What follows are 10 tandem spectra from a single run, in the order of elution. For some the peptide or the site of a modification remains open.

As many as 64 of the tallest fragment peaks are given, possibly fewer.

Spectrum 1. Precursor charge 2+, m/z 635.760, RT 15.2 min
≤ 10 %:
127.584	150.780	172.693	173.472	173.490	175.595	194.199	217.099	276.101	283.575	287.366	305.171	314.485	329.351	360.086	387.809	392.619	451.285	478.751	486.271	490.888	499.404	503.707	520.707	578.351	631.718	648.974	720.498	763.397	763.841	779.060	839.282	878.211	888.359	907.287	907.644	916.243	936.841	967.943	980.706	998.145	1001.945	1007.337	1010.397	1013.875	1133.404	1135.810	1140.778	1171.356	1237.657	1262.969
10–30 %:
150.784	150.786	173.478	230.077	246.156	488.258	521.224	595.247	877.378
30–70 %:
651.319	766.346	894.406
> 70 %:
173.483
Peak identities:
b2 230.077
y2 246.156
b3-NH3 360.086
y4 488.258
y8²⁺ 521.224
y5 651.319
y6 766.346
y7-NH3 877.378
y7 894.406
Match: DNM(+15.99)QDYNQAR (0.99)
Calculated monoisotopic mass: 1269.5044 Da; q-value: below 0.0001

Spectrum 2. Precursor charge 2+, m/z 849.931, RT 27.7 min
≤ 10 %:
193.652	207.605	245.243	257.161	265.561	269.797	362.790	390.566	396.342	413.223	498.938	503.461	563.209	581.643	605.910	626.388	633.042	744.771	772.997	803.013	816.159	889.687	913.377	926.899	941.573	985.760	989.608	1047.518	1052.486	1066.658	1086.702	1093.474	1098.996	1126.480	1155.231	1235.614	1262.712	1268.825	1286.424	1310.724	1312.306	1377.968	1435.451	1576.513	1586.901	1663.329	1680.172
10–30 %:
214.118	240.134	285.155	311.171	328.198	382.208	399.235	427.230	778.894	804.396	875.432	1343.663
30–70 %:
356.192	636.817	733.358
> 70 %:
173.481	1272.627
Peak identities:
b3 214.118
int(AAP) 240.134
a4 257.161
b4 285.155
int(AAAP) 311.171
a5 328.198
b5 356.192
a6 399.235
b6 427.230
y14²⁺ 636.817
y8 733.358
y18²⁺ 778.894
y9 804.396
y10 875.432
y12 1047.518
y14 1272.627
y15 1343.663
Match: AAAAAAPQTAAAGGSAGTQR (0.90)
Calculated monoisotopic mass: 1697.8445 Da; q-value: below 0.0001

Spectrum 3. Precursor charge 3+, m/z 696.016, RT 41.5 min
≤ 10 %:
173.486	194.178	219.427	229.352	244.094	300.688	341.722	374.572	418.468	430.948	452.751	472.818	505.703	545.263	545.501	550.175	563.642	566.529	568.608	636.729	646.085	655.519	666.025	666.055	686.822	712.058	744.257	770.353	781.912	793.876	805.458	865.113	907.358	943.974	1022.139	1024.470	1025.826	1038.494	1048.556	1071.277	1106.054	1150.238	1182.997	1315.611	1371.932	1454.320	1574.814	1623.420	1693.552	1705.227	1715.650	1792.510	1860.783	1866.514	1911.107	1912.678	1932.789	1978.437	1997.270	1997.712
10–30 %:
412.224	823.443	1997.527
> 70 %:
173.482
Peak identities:
y8²⁺ 412.224
y8 823.443
y20²⁺ 943.974
b11 1038.494
y11 1048.556
Match: AQPAAEATSPNPGAPPAAQPSR (0.60)

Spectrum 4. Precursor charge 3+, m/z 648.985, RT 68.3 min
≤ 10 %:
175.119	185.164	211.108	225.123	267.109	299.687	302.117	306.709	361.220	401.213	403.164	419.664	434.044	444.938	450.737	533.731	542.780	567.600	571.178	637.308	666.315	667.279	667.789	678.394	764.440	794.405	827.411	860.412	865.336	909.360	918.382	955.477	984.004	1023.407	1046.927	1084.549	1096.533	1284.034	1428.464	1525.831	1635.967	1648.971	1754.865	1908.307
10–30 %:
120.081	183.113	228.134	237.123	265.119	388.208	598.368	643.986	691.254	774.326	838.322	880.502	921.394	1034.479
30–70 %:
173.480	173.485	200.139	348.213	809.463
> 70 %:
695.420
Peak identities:
immonium F 120.081
y1 175.119
a2 200.139
b2-NH3 211.108
b2 228.134
y5²⁺ 299.687
int(PGM(+15.99)) 302.117
y6²⁺ 348.213
int(PGM(+15.99)T) 403.164
y5 598.368
y6-NH3 678.394
int(PGM(+15.99)TC(+57.02)Q) 691.254
y6 695.420
y7 809.463
y8 880.502
b8 918.382
Match: QVPGM(+15.99)TC(+57.02)QFANPPVQVR (0.90)
Calculated monoisotopic mass: 1943.9346 Da; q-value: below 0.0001

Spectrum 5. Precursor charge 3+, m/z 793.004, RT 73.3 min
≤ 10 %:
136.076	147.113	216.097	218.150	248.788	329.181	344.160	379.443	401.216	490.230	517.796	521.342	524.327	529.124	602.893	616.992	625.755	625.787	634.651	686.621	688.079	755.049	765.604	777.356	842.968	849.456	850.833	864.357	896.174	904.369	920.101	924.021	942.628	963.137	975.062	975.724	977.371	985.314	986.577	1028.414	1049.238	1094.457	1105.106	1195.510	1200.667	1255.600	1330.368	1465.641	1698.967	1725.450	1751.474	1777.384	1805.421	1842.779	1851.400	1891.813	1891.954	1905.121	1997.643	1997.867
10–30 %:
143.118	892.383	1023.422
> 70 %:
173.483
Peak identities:
immonium Y 136.076
a2 143.118
y1 147.113
y2 218.150
y7 777.356
y8 892.383
b8-H2O 904.369
y9 1023.422
y10 1094.457
y11 1195.510
Match: GINTEEDYPYTAMDGQC(+57.02)DVAK (0.90)
Calculated monoisotopic mass: 2375.9886 Da; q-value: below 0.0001

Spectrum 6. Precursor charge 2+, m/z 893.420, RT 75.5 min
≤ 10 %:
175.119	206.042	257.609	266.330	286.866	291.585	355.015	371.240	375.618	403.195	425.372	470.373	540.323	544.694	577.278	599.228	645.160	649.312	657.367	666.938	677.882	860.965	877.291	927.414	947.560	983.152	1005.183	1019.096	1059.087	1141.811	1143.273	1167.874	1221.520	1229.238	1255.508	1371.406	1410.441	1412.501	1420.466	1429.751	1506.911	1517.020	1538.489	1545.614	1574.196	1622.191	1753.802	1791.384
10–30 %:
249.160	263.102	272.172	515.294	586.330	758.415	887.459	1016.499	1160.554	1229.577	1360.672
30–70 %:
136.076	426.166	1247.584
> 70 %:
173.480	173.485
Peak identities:
immonium Y 136.076
y1 175.119
b2 263.102
y2 272.172
y3 371.240
b3 426.166
y5 515.294
y6 586.330
y7 657.367
y8 758.415
y9 887.459
y10 1016.499
y12 1160.554
y13-H2O 1229.577
y13 1247.584
y14 1360.672
Match: FDYLSGSEETAAGSVPR (0.99)
Calculated monoisotopic mass: 1784.8217 Da; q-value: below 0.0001

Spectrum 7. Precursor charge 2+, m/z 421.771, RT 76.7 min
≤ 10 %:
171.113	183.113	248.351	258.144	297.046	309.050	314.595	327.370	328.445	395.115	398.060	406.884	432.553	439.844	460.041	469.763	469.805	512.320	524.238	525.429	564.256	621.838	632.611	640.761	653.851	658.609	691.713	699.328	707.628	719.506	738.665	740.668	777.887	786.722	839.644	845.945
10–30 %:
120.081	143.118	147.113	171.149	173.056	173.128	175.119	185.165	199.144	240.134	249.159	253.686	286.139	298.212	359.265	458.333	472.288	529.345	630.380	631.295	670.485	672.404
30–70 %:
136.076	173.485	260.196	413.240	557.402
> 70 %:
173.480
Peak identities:
y1 147.113
b2 173.056
a3 258.144
y2 260.196
b3 286.139
y3 359.265
y4 458.333
y5 557.402
y6 670.485
Match: DGIVVVIK (0.99)
Calculated monoisotopic mass: 841.5273 Da; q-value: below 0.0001

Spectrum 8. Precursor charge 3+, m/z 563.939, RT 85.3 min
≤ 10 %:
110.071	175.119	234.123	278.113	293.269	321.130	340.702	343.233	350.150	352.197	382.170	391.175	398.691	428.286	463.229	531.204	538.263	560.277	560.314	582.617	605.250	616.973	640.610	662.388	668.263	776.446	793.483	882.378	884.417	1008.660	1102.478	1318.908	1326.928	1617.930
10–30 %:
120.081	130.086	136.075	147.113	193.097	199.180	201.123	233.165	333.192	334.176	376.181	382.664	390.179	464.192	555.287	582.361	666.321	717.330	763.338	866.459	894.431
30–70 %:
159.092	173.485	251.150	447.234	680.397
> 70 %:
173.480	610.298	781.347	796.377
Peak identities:
immonium H 110.071
y1-NH3 130.086
immonium Y 136.075
y1 147.113
immonium W 159.092
b2 251.150
int(YN) 278.113
y2 333.192
int(WY) 350.150
b3 352.197
b7-H2O²⁺ 382.170
b7-NH3²⁺ 382.664
y5-NH3²⁺ 390.179
b7²⁺ 391.175
y5²⁺ 398.691
y3 447.234
b4-H2O 463.229
int(WYN) 464.192
b5 538.263
y4 610.298
b6 666.321
b7-H2O 763.338
b7 781.347
y5 796.377
b8 894.431
Match: LHTEGQDIWYNWK (0.99)
Calculated monoisotopic mass: 1688.7947 Da; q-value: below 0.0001

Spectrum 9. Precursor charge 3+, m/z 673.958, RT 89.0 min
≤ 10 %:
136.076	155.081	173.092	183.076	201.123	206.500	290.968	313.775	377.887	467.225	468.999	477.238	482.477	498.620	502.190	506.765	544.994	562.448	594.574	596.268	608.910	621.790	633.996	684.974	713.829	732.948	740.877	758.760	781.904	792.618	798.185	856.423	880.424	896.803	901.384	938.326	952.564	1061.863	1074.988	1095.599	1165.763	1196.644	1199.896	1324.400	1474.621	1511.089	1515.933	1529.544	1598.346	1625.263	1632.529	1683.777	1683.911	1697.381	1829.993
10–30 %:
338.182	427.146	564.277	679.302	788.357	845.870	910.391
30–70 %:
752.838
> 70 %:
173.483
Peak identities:
immonium Y 136.076
a2 173.092
b2-H2O 183.076
y2 338.182
b4-H2O 427.146
y3 467.225
int(DDDR) 502.190
y7²⁺ 506.765
y8²⁺ 564.277
y4 596.268
y9²⁺ 621.790
y10²⁺ 679.302
y11²⁺ 752.838
y12²⁺ 788.357
y13²⁺ 845.870
y6 856.423
y14-H2O²⁺ 901.384
y14²⁺ 910.391
Match: EAEDAFDDDRFLEEYR (0.99)
Calculated monoisotopic mass: 2018.8494 Da; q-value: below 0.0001

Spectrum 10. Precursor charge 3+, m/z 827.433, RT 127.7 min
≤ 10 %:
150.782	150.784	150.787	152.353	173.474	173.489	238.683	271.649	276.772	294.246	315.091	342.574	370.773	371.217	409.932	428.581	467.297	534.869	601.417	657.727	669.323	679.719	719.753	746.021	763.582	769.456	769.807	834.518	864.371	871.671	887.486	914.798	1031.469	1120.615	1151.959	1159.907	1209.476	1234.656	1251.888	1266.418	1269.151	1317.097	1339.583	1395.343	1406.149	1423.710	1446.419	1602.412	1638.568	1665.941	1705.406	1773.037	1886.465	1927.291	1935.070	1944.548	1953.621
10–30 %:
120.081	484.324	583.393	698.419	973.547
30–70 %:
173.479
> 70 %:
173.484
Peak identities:
immonium F 120.081
y4-NH3 467.297
y4 484.324
y5 583.393
y6 698.419
y7 769.456
y9 973.547
y10 1120.615
y11 1234.656
Match: GLPYTSTAQDVLNFFGADVPIVR (0.90)
Calculated monoisotopic mass: 2479.2747 Da; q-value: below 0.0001

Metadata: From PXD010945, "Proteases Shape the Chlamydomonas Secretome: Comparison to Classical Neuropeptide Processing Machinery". Sample organism: Chlamydomonas reinhardtii. Experimental condition: material: soluble secretome of mating gametes; extract: SDS-PAGE gel slice, tryptic digest. Digestion was done with trypsin. For these measurements the instrument was Orbitrap Fusion and fragmentation was done by HCD.